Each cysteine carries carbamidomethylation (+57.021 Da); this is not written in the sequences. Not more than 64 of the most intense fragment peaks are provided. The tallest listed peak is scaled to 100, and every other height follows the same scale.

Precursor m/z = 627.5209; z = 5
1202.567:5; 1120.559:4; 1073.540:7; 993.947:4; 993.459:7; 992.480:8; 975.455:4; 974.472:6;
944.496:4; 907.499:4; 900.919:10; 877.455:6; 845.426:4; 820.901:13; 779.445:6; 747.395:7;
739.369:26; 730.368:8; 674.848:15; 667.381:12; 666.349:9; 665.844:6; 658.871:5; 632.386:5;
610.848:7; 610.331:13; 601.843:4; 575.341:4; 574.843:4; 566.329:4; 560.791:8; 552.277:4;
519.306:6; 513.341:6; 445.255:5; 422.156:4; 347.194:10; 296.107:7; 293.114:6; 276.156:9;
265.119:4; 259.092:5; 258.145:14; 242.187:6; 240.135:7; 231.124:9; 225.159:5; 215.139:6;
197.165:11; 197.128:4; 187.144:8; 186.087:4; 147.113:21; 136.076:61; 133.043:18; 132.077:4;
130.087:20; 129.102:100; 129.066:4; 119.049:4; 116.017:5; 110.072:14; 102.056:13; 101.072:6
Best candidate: KLTGIKHELQANCYEEVKDRCTLAEK, 0.99
Mods: only the fixed ones; Chemical formula: C133H221N39O44S2; Theoretical neutral mass: 3132.5696 Da; Explained intensity: 84%; From protein: Cofilin-1 (CFL1, P23528); Position in protein: 127-152
Assigned peaks: 101.072 (immonium Q), 102.056 (immonium E), 110.072 (immonium H), 129.102 (y1-H2O), 130.087 (y1-NH3), 133.043 (immonium C(cam)), 136.076 (immonium Y), 147.113 (y1), 186.087 (internal AN), 187.144 (internal LT-CO), 197.128 (internal LT-H2O), 215.139 (internal LT), 225.159 (b2-NH3), 242.187 (b2), 258.145 (y2-H2O), 259.092 (internal EE), 265.119 (internal YE-CO), 276.156 (y2), 293.114 (internal YE), 347.194 (y3), 422.156 (internal YEE), 445.255 (b12^3), 513.341 (b5), 552.277 (y9-NH3^2), 560.791 (y9^2), 566.329 (b10-NH3^2), 574.843 (b10^2), 575.341 (b10^2 iso1), 601.843 (b11-NH3^2), 610.331 (y10^2), 658.871 (b12-NH3^2), 665.844 (y11-H2O^2), 666.349 (y11-H2O^2 iso1), 667.381 (b12^2), 674.848 (y11^2), 730.368 (y12-H2O^2), 739.369 (y12^2), 747.395 (b13^2), 820.901 (y13^2), 877.455 (y7), 900.919 (y14^2), 974.472 (y8-H2O), 975.455 (y8-NH3), 992.480 (y8), 993.459 (y16^2), 1120.559 (y9)

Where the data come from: Biological source: Homo sapiens. Sample details: material: peripheral blood mononuclear cells; treatment: untreated control; extract: cytoplasmic proteins; method: LC-MS/MS, Q Exactive. Digestion was done with trypsin. MS2 fragmentation method: HCD.